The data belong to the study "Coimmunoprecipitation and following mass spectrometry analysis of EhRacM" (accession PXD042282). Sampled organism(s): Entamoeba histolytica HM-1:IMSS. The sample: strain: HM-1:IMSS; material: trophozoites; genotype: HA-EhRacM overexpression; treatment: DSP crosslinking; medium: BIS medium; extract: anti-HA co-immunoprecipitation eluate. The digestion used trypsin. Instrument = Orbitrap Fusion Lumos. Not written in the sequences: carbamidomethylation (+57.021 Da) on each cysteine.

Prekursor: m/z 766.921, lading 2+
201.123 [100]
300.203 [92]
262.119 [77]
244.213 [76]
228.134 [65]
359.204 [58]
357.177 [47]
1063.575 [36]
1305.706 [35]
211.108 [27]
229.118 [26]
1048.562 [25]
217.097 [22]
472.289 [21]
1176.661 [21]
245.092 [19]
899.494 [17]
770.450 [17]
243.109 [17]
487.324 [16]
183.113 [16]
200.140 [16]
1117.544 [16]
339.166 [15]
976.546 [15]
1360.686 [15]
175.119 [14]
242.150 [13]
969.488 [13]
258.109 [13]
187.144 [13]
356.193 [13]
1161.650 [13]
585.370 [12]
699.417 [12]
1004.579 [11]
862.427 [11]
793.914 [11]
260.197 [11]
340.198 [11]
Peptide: VQELSNDFINLLK 99%
Modifications: none; Chemical formula: C69H113N17O22; Theoretical neutral mass: 1531.8246 Da; Intensity explained: 28%; Precursor neutral mass: 1531.827 Da; Residues whose order the peaks leave open: V1-Q2, N6-I9, N10-L11, L12-K13
Ions assigned: 260.20 is y2, 487.32 is y4, 976.55 is y8, 1063.58 is y9, 1176.66 is y10, 1305.71 is y11, 228.13 is b2, 357.18 is b3, 211.11 is b2-17, 339.17 is b3-18, 200.14 is a2